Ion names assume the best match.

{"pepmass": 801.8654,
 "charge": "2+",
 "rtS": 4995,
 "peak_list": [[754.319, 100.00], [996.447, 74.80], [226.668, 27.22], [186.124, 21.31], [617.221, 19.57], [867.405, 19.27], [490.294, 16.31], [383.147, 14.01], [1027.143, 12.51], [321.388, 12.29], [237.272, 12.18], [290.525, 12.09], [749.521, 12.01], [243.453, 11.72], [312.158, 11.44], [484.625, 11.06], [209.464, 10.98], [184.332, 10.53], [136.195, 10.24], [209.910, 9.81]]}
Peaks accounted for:
  490.294 b2
  754.319 b4
  867.405 b5
  996.447 b6
Interpretation: (tmtpro)-GQC(mmts)DLELINVC(mmts) - 75%
Measured neutral mass: 1601.716 Da

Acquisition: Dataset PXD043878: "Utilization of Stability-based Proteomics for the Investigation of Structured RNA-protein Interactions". This sample is of Homo sapiens origin. The protein sample was treated with trypsin for digestion. Measured on Orbitrap Exploris 480 (HCD).